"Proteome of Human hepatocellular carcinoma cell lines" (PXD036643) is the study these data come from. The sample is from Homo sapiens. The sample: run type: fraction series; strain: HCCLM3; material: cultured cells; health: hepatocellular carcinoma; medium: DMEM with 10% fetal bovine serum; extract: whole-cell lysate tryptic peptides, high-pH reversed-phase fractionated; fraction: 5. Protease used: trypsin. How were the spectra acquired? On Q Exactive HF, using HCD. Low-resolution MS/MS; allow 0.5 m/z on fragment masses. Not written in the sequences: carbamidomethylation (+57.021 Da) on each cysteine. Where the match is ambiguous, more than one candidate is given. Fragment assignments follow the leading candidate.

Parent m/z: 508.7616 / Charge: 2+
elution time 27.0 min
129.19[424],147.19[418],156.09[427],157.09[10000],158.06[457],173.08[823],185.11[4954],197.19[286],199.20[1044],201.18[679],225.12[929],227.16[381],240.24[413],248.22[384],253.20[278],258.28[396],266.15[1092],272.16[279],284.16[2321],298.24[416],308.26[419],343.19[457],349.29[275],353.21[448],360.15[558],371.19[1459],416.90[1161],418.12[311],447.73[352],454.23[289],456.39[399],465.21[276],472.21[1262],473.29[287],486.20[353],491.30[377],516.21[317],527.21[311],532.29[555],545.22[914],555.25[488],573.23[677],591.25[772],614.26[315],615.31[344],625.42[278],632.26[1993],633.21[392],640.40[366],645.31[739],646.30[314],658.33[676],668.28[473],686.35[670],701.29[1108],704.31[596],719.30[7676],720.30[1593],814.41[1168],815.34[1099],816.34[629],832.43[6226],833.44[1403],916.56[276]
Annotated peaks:
a2+	157.09
y6+	719.30
y7+	832.43
b2+	185.11
y2+	284.16
y5+	632.26
y6+ isotope	720.30
y3+	371.19
y7+ isotope	833.44
y4+	472.21
y7-H2O+	814.41
y7++	416.90
y6-H2O+	701.29
y2-H2O+	266.15
b5+	545.22
y6++	360.15
y3-H2O+	353.21
y1+	147.19
b3+	298.24
y5+ isotope	633.21
y5-NH3+	615.31
y5-H2O+	614.26
b5-H2O+	527.21
y4-H2O+	454.23
Matches:
1. ALLSCTSHK - high, 99%
Elemental formula: C42H73N13O14S